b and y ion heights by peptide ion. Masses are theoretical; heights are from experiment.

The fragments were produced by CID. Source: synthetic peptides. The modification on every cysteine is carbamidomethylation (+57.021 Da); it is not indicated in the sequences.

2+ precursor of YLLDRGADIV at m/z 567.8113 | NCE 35
1017.536=23 "b9+"
971.552=1 "y9+"
904.452=64 "b8+"
858.468=62 "y8+"
789.425=18 "b7+"
745.384=15 "y7+"
718.388=2 "b6+"
661.367=6 "b5+"
630.357=4 "y6+"
509.272=100 "b9++"
505.266=4 "b4+"
486.280=11 "y9++"
474.256=2 "y5+"
452.730=60 "b8++"
429.738=6 "y8++"
417.234=1 "y4+"
395.216=2 "b7++"
390.239=4 "b3+"
373.196=1 "y7++"
346.197=7 "y3+"
331.187=1 "b5++"
277.155=28 "b2+"
231.170=7 "y2+"

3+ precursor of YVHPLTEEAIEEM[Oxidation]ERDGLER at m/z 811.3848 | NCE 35
1463.679=1 "y12+"
1411.674=1 "b12+"
1282.631=1 "b11+"
1153.589=1 "b10+"
1150.516=1 "y9+"
1129.518=1 "b19++"
1085.508=12 "y18++"
1040.505=1 "b9+"
1016.978=100 "y17++"
1008.454=4 "b17++"
979.944=4 "b16++"
969.468=2 "b8+"
968.452=8 "y16++"
922.430=1 "b15++"
911.910=5 "y15++"
874.438=1 "y7+"
861.386=1 "y14++"
844.380=1 "b14++"
840.425=1 "b7+"
796.865=3 "y13++"
779.858=2 "b13++"
745.395=1 "y6+"
732.343=1 "y12++"
711.382=1 "b6+"
706.341=1 "b12++"
696.825=6 "y11++"
641.819=1 "b11++"
640.283=1 "y10++"
610.335=1 "b5+"
589.294=1 "y5+"
577.298=1 "b10++"
575.761=2 "y9++"
511.240=1 "y8++"
497.251=1 "b4+"
485.237=1 "b8++"
474.267=5 "y4+"
417.246=1 "y3+"
400.198=15 "b3+"
373.201=1 "y6++"
356.195=1 "b6++"
304.162=1 "y2+"
295.151=1 "y5++"
263.139=1 "b2+"
237.637=1 "y4++"

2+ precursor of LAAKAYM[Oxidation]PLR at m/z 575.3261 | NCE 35
1036.561=1 "y9+"
975.533=10 "b9+"
965.524=10 "y8+"
894.487=12 "y7+"
862.449=1 "b8+"
766.392=100 "y6+"
765.396=15 "b7+"
695.354=60 "y5+"
618.361=8 "b6+"
532.291=20 "y4+"
518.784=27 "y9++"
488.270=6 "b9++"
483.266=89 "y8++"
455.298=24 "b5+"
447.747=26 "y7++"
385.256=22 "y3+"
384.261=14 "b4+"
383.202=2 "b7++"
348.181=1 "y5++"
288.203=2 "y2+"
256.166=7 "b3+"
228.152=2 "b5++"
185.128=7 "b2+"
175.119=5 "y1+"

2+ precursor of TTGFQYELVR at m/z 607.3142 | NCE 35
1112.573=1 "y9+"
1039.510=10 "b9+"
1011.526=100 "y8+"
954.504=16 "y7+"
940.441=5 "b8+"
827.357=5 "b7+"
807.436=56 "y6+"
698.314=5 "b6+"
679.377=59 "y5+"
556.790=13 "y9++"
535.251=11 "b5+"
516.314=22 "y4+"
506.267=7 "y8++"
477.756=4 "y7++"
407.193=9 "b4+"
404.222=4 "y6++"
387.271=15 "y3+"
340.192=1 "y5++"
274.187=10 "y2+"
260.124=3 "b3+"
203.103=11 "b2+"
175.119=5 "y1+"

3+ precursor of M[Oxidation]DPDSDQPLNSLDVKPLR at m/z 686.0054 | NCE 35
1543.658=1 "b14+"
1444.590=1 "b13+"
1379.801=1 "y12+"
1251.742=1 "y11+"
1216.479=1 "b11+"
1154.689=1 "y10+"
1129.447=1 "b10+"
1041.605=1 "y9+"
1015.404=1 "b9+"
954.987=3 "y17++"
941.449=1 "b17++"
927.562=2 "y8+"
902.320=1 "b8+"
897.473=100 "y16++"
848.947=4 "y15++"
840.530=2 "y7+"
836.380=1 "b15++"
805.267=4 "b7+"
791.433=10 "y14++"
747.917=5 "y13++"
727.446=2 "y6+"
690.404=1 "y12++"
677.208=13 "b6+"
626.375=15 "y11++"
612.419=5 "y5+"
577.848=1 "y10++"
562.181=1 "b5+"
521.306=4 "y9++"
513.351=3 "y4+"
475.149=1 "b4+"
464.285=2 "y8++"
420.769=1 "y7++"
385.256=3 "y3+"
364.227=1 "y6++"
360.122=1 "b3+"
306.713=1 "y5++"
288.203=1 "y2+"
263.070=6 "b2+"
257.179=1 "y4++"